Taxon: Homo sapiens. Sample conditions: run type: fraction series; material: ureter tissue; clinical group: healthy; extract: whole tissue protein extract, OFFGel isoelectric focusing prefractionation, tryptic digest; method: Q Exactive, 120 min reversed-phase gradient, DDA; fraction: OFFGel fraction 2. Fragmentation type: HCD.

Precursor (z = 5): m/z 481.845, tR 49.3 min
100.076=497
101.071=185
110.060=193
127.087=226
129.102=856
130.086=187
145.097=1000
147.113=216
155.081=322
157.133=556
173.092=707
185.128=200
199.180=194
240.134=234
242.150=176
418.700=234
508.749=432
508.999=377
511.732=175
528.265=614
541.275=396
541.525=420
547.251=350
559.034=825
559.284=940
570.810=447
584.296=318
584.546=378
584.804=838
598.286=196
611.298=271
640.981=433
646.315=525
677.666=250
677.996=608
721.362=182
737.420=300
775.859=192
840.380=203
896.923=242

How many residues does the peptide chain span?
Its length is 22 residues.

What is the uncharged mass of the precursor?
2404.189 Da; that is (m/z − 1.00728) times 5.

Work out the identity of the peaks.
mz,ion
145.10,a2
129.10,y1-18
173.09,b2
640.98,y17(3+)
547.25,y10(2+)
155.08,b2-18
584.30,b11-17(2+)
611.30,y11(2+)
896.92,y16(2+)
418.70,y7(2+)
147.11,y1
840.38,y15(2+)
598.29,y16(3+)
775.86,y14(2+)
130.09,y1-17
101.07,immonium Q
721.36,y19(3+)
511.73,y9(2+)

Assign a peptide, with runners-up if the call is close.
1. ATALQKLEEAEKAADESERGMK - firm, 99%

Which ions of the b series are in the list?
b2.

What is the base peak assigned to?
What appears at m/z 145.097 is a2, namely the first 2 residues (AT), charge 1+, minus CO.

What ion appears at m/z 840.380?
m/z: 840.380 | Ion: y15(2+) | Description: the last 15 residues (EEAEKAADESERGMK), charge 2+

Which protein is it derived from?
Tropomyosin beta chain (TPM2, P07951), residues 107 to 128; the same sequence is also encoded elsewhere (other genes: 3).